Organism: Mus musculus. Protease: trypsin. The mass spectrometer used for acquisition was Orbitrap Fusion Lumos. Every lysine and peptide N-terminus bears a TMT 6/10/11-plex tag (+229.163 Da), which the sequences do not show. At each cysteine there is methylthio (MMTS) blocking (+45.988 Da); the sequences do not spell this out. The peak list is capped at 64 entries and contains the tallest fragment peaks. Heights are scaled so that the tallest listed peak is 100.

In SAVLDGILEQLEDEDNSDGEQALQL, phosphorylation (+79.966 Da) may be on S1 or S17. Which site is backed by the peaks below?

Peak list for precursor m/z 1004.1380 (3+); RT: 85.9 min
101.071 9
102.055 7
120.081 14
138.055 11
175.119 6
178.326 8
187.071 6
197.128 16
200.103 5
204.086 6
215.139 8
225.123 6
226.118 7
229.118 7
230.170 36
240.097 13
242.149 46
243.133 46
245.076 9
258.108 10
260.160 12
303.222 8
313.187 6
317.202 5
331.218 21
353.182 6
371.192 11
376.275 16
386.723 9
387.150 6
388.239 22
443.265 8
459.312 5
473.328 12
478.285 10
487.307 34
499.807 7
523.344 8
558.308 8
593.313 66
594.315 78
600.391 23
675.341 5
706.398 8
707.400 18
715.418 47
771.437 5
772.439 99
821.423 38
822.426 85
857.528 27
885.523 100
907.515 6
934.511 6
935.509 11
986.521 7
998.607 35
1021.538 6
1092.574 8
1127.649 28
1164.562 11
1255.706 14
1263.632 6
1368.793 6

The position is S17, as in SAVLDGILEQLEDEDNS[Phospho]DGEQALQL. The ion evidence from b5 at 715.418, b6 at 772.439 and b7 at 885.523 matches a modified S17 and not a modification on S1.

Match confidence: high, 99%
Peaks accounted for: 885.523 b7, 772.439 b6, 715.418 b5, 242.149 y2-H2O, 243.133 y2-NH3, 230.170 whole tag, 998.607 b8, 487.307 b3, 1127.649 b9, 857.528 a7, 600.391 b4, 388.239 b2, 1255.706 b10, 260.160 y2, 371.192 int. LEQ, 101.071 imm(Q), 102.055 imm(E), 353.182 int. LEQ-H2O, 313.187 int. QAL, 1368.793 b11, 317.202 b1, 459.312 a3